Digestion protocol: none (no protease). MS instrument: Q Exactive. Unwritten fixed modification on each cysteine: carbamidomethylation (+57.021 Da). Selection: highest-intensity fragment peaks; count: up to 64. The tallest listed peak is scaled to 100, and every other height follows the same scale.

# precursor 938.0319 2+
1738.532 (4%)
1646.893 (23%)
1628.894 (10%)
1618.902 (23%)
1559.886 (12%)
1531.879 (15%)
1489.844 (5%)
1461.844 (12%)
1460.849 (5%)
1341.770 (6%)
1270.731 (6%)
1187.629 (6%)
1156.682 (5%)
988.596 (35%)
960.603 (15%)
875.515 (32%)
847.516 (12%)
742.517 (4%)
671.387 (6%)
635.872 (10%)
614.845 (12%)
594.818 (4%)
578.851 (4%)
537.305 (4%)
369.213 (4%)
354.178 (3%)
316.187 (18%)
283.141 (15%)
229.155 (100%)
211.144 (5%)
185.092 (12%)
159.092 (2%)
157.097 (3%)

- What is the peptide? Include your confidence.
  IPVYRFVLPANAFASPL - 0.99

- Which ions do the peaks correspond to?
  y2	229.16
b8	988.60
b7	875.52
b15	1646.89
a15	1618.90
y3	316.19
a14	1531.88
a8	960.60
PAN internal	283.14
b14	1559.89
a7	847.52
SP internal	185.09
b11++	635.87
b15-H2O	1628.89
b12	1341.77
b12++	671.39
b11	1270.73
b10	1156.68
b2	211.14
b10++	578.85
y4-H2O	369.21
PANA internal	354.18
SP-CO internal	157.10

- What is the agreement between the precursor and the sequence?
  Calculated m/z: 938.0300; error: +2.0 ppm.